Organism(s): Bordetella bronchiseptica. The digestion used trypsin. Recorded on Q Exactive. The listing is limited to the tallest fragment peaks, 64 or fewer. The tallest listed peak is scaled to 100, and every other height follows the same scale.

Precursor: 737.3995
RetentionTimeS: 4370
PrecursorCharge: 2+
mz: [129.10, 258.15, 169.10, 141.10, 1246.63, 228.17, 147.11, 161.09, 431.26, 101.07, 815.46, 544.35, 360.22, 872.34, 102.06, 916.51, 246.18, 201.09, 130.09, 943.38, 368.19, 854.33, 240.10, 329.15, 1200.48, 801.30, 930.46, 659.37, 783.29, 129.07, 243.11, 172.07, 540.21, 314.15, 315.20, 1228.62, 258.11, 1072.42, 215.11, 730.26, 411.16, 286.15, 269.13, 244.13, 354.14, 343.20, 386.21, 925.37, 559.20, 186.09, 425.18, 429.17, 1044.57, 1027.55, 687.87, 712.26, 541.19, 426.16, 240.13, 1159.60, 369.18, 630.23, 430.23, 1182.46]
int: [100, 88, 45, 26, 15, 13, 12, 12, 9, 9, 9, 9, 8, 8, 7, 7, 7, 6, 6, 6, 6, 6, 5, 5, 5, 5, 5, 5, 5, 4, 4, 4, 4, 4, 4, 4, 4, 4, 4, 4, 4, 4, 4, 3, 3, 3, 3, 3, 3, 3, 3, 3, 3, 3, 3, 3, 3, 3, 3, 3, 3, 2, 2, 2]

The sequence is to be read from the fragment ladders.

The precursor sits at m/z 737.3995 with charge 2+, so the neutral mass is 1472.784 Da.

With water plus a proton (19.018) as the starting point, the y ladder from the C-terminus reads:
y1 147.11: +128.09 = K
y2 246.18: +99.07 = V
y3 360.22: +114.04 = N
y4 431.26: +71.04 = A
y5 544.35: +113.09 = L/I
y6 659.37: +115.02 = D
y 815.46: +156.09 = a gap, perhaps R, or G + V
y 916.51: +101.05 = T
y 1044.57: +128.06 = Q
y 1159.60: +115.03 = D
y 1246.63: +87.03 = S
The last y ion falls 227.16 short of MH+, which corresponds to a gap, perhaps K + V

Series: b; read from: N-terminus; start: a proton (1.007):
b2 228.17: +227.16 = a gap, perhaps K + V
b3 315.20: +87.03 = S
b4 430.23: +115.03 = D
b 930.46: +500.23 = an unassigned stretch
b 1228.62: +298.16 = an unassigned stretch
Gap between the last b ion and the whole peptide (MH+, less water): 227.16 = a gap, perhaps K + V

The steps fix [227.16]SDQT[156.09]DLANVK, where a mass stands for residues that they leave open. Any L could be I.

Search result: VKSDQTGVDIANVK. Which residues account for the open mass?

VK weighs 227.163, for the gap of 227.16.
GV weighs 156.090, for the gap of 156.09.
Calculated mass 1472.783 Da; observed 1472.784 Da.

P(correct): 99%
Fragment ions: 101.07 [immonium Q], 129.10 [y_1-H2O+], 130.09 [y_1-NH3+], 147.11 [y_1+], 228.17 [b_2+], 240.13 [internal TGV-H2O], 246.18 [y_2+], 258.15 [internal TGV], 315.20 [b_3+], 343.20 [y_3-NH3+], 360.22 [y_3+], 386.21 [internal QTGV], 430.23 [b_4+], 431.26 [y_4+], 544.35 [y_5+], 659.37 [y_6+], 687.87 [y_13++], 815.46 [y_8+], 916.51 [y_9+], 930.46 [b_9+], 1027.55 [y_10-NH3+], 1044.57 [y_10+], 1159.60 [y_11+], 1228.62 [b_12+], 1246.63 [y_12+]